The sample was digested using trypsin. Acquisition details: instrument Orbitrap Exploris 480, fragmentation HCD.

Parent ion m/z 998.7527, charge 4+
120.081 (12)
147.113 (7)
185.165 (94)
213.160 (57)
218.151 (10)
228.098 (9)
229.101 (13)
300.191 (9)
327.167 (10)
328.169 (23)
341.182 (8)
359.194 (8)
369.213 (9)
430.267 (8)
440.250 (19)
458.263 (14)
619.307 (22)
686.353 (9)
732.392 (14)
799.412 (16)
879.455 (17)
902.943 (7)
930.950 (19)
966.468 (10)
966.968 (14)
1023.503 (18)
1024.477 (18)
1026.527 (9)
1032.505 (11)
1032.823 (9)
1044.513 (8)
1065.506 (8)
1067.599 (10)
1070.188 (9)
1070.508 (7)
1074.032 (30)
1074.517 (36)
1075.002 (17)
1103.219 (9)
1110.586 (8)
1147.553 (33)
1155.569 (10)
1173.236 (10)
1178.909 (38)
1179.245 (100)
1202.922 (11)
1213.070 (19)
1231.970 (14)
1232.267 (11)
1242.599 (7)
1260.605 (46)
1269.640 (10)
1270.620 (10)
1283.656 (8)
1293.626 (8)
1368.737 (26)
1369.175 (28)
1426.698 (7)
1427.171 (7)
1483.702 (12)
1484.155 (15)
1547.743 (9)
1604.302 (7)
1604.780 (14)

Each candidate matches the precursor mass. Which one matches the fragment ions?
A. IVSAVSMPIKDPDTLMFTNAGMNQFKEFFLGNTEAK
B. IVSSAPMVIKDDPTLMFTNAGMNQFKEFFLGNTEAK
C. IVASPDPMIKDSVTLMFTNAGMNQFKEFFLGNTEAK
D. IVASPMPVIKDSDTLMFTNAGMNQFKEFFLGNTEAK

Candidate B, IVSSAPMVIKDDPTLMFTNAGMNQFKEFFLGNTEAK. Ion matches (b and y): 21 for A, 24 for B, 18 for C and 18 for D.

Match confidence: 0.99
Peak assignments:
ion	m/z
y1	147.113
y2	218.151
y6	619.307
y7	732.392
y8	879.455
y9	1026.527
y10	1155.569
y11	1283.656
y16^2	930.950
y17^2	966.468
y18^2	1023.503
y19^2	1074.032
y20^2	1147.553
y21^2	1213.070
y27^2	1547.743
y28^2	1604.302
y31^3	1178.909
y34^3	1260.605
y35^3	1293.626
b2	213.160
b3	300.191
b5	458.263
b7	686.353
b27^2	1483.702
y19-NH3^2	1065.506
b4-H2O	369.213
b5-H2O	440.250
a2	185.165
a5	430.267
internal PM	229.101
internal PMV	328.169
imm. F	120.081
y17^2 iso1	966.968
y31^3 iso1	1179.245